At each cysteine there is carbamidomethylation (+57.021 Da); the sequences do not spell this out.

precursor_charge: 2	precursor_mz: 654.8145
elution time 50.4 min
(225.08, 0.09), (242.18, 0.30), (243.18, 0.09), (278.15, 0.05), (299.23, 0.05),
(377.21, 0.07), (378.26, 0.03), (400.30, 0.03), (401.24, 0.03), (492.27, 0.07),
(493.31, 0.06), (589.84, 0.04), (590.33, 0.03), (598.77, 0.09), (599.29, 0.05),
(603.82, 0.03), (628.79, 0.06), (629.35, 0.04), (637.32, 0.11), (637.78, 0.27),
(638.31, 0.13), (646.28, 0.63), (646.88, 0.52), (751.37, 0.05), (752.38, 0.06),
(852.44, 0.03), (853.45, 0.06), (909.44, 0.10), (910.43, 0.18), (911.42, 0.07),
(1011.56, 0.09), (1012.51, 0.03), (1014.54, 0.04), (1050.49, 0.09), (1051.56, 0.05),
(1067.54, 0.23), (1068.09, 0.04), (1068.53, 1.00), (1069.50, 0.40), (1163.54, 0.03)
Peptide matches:
1) LQGTGTCVDVMK [confident, 99%]
Monoisotopic mass: 1307.6214 Da | Error: -5.3 ppm | Explained intensity: 25% | Bonds covered: 9 of 11 | Source protein: Glycerol-3-phosphate dehydrogenase [NAD(+)] (AB1Y20_003478, A0AB34JF36) | Protein positions: 340-351 | Observed mass: 1307.614 Da
Fragment ions:
mz,ion
278.15,y2
377.21,y3
492.27,y4
751.37,y6
852.44,y7
909.44,y8
1067.54,y10
598.77,y11++
242.18,b2
299.23,b3
400.30,b4
1050.49,y10-NH3
225.08,b2-NH3
1014.54,b10-NH3
1051.56,y10-NH3 iso1

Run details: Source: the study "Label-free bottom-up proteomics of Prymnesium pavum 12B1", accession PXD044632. The sample was taken from Prymnesium parvum. Enzyme used for proteolysis: trypsin. Fragmentation by CID; spectra measured on Orbitrap Fusion. Low-resolution MS/MS; allow 0.5 m/z on fragment masses.